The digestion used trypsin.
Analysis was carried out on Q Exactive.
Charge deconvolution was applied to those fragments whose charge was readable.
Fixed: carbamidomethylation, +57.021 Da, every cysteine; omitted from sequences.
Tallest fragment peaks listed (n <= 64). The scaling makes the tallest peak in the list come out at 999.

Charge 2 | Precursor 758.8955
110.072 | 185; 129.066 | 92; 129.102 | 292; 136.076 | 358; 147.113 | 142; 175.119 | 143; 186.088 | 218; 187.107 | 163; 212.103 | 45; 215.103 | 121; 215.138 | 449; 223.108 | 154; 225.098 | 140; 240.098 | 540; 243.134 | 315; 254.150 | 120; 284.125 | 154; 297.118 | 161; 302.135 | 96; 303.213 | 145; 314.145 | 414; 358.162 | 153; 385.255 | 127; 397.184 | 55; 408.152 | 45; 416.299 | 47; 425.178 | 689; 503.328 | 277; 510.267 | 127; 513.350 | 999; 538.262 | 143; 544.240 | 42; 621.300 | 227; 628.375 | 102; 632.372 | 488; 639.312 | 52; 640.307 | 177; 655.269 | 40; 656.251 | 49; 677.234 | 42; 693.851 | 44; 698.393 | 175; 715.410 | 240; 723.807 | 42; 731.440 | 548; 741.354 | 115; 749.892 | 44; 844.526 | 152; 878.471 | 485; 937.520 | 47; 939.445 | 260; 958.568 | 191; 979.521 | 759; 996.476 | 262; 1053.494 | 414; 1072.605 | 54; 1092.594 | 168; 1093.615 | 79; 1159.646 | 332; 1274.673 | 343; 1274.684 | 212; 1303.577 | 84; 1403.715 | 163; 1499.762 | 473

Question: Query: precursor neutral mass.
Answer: First m/z − 1.00728, then × 2: 1515.776 Da.

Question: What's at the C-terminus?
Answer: Lysine, i.e. K.

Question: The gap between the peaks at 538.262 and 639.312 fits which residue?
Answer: gap=101.050; residue=threonine (T); residue mass=101.048

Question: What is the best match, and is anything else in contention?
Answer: (pyro)-QQGQITYSDPIRK
Match probability: 0.90
Other candidates: none

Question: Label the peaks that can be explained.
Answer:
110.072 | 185 ?; 129.066 | 92 ?; 129.102 | 292 y1-H2O; 136.076 | 358 Y immonium; 147.113 | 142 y1; 175.119 | 143 ?; 186.088 | 218 ?; 187.107 | 163 ?; 212.103 | 45 a2; 215.103 | 121 ?; 215.138 | 449 ?; 223.108 | 154 ?; 225.098 | 140 ?; 240.098 | 540 b2; 243.134 | 315 ?; 254.150 | 120 ?; 284.125 | 154 ?; 297.118 | 161 b3; 302.135 | 96 ?; 303.213 | 145 y2; 314.145 | 414 internal-QGQ; 358.162 | 153 ?; 385.255 | 127 ?; 397.184 | 55 a4; 408.152 | 45 b4-NH3; 416.299 | 47 y3; 425.178 | 689 b4; 503.328 | 277 ?; 510.267 | 127 a5; 513.350 | 999 y4; 538.262 | 143 b5; 544.240 | 42 ?; 621.300 | 227 b6-H2O; 628.375 | 102 y5; 632.372 | 488 ?; 639.312 | 52 b6; 640.307 | 177 ?; 655.269 | 40 ?; 656.251 | 49 ?; 677.234 | 42 ?; 693.851 | 44 ?; 698.393 | 175 ?; 715.410 | 240 y6; 723.807 | 42 ?; 731.440 | 548 ?; 741.354 | 115 ?; 749.892 | 44 prec-H2O^2; 844.526 | 152 ?; 878.471 | 485 y7; 937.520 | 47 ?; 939.445 | 260 ?; 958.568 | 191 ?; 979.521 | 759 y8; 996.476 | 262 ?; 1053.494 | 414 ?; 1072.605 | 54 ?; 1092.594 | 168 y9; 1093.615 | 79 ?; 1159.646 | 332 ?; 1274.673 | 343 ?; 1274.684 | 212 ?; 1303.577 | 84 ?; 1403.715 | 163 ?; 1499.762 | 473 ?

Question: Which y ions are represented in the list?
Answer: y1, y2, y3, y4, y5, y6, y7, y8 and y9.

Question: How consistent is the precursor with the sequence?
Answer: Calculation gives m/z 758.8914, hence an error of +5.5 ppm.

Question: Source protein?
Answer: Phosphatidylethanolamine-binding protein 1 (NEMVEDRAFT_v1g127212, A7SQ87), residues 81 to 93.